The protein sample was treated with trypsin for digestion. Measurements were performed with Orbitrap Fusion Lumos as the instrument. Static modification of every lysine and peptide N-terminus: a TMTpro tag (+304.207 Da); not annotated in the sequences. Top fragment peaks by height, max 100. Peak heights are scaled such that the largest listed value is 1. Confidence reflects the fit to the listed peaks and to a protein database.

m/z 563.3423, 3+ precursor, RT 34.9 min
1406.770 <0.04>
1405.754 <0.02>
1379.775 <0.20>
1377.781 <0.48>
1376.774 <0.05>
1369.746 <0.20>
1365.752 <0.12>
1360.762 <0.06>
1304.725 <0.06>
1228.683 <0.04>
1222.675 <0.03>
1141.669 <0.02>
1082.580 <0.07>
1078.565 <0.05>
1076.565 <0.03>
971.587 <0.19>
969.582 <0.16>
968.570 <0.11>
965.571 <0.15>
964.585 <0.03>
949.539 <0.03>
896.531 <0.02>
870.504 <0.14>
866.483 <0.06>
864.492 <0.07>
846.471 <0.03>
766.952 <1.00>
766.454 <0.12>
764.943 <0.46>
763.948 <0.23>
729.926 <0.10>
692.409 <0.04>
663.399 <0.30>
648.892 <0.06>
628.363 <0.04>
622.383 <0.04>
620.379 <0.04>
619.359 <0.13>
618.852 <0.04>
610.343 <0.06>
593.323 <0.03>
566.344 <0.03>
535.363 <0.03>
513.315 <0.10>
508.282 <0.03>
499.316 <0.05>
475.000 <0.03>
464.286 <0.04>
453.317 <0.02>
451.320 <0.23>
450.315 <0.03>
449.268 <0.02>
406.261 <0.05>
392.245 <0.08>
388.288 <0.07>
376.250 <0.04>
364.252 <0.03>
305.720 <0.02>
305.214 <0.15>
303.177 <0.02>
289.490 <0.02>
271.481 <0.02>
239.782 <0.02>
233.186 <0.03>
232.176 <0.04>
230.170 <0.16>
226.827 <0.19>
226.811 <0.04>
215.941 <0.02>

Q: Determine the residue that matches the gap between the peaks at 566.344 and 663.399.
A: Here the gap is 97.055, a match for proline (P) with its residue mass of 97.053.

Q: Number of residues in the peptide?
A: The peptide is 8 residues long.

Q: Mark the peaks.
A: 451.320 [y1]; 566.344 [y2]; 663.399 [y3]; 620.379 [y6^2+]; 648.892 [y7^2+]; 392.245 [b1]; 449.268 [b2]; 593.323 [b4]; 513.315 [b5^2+]; 619.359 [b7^2+]; 610.343 [b7-H2O^2+]; 364.252 [a1]; 305.214 [cleaved tag]

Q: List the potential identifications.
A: SGSGKPN(deam)K [confident]

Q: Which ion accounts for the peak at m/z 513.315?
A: At m/z 513.315: b5^2+, corresponding to the first 5 residues (SGSGK), charge 2+.

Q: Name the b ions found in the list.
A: b1, b2, b4, b5 and b7.

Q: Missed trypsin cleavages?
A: None were missed.

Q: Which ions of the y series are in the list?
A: y1, y2, y3, y6 and y7.